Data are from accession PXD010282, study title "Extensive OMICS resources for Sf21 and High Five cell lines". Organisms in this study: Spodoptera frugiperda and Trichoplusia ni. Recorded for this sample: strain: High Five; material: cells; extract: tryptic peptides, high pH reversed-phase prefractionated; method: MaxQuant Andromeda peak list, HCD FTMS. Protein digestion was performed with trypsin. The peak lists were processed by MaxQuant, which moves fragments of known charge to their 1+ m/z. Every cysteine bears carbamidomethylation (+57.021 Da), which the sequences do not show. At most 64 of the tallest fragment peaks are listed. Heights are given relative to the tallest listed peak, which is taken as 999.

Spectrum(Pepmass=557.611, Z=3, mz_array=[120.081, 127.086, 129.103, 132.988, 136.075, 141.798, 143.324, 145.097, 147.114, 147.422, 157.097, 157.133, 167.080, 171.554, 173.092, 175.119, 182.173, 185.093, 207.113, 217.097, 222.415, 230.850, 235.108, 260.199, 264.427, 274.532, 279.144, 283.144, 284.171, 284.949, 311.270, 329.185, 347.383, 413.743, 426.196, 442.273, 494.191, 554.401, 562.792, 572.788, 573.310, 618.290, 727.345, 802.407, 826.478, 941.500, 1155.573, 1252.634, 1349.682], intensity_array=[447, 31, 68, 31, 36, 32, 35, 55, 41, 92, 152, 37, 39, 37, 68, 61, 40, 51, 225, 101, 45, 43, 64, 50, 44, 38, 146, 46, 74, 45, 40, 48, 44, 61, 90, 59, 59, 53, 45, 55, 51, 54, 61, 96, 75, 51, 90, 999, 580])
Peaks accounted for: y1 (147.114), y2 (284.171), y6 (802.407), y10 (1155.573), y11 (1252.634), y12 (1349.682), b2 (235.108), b7 (727.345), y1-H2O (129.103), b2-H2O (217.097), a2 (207.113), SP-CO internal (157.097), SP-H2O internal (167.080), SP internal (185.093), imm. F (120.081)
Proposed peptide: FSSPPPNAAEFEIHK (secure, 99%)
Modified residues: none
Chemical formula: C77H111N19O23
Matched intensity: 63%
Backbone bonds with an ion: 8 of 14
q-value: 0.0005